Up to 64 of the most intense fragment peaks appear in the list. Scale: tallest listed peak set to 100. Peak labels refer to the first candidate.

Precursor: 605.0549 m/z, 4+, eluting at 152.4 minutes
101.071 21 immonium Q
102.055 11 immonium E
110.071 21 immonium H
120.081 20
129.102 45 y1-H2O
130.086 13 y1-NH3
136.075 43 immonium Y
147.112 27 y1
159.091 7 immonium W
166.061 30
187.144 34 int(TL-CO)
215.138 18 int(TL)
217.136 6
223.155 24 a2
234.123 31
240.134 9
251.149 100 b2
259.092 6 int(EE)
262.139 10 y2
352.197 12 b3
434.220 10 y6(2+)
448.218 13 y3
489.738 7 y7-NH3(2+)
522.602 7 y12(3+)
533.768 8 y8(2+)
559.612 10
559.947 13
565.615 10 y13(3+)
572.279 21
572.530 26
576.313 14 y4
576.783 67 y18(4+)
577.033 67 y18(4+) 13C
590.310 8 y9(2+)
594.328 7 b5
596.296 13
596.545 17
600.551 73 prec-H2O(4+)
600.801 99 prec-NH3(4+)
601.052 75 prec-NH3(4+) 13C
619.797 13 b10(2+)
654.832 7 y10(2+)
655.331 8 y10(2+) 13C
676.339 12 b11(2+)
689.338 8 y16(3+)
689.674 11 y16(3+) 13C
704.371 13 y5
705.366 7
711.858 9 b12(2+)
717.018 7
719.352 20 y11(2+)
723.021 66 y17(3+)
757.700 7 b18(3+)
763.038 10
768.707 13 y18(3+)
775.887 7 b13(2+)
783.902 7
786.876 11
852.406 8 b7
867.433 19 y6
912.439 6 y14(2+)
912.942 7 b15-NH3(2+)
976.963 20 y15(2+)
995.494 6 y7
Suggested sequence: LHTLEEEKEELAQYQKWDK
Certainty: 99%
Modified residues: none; Theoretical neutral mass: 2416.1911 Da; Explained intensity: 83%

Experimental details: The origin of the sample is Homo sapiens. Conditions of this sample: material: cells; strain: 143B.TK- and its rho0 derivative (mixed); method: SILAC labelling, Q Exactive; silac mix: rho0 cells versus parental 143B.TK- cells; fraction: pH 4. Digested with trypsin. Precursors were fragmented using HCD.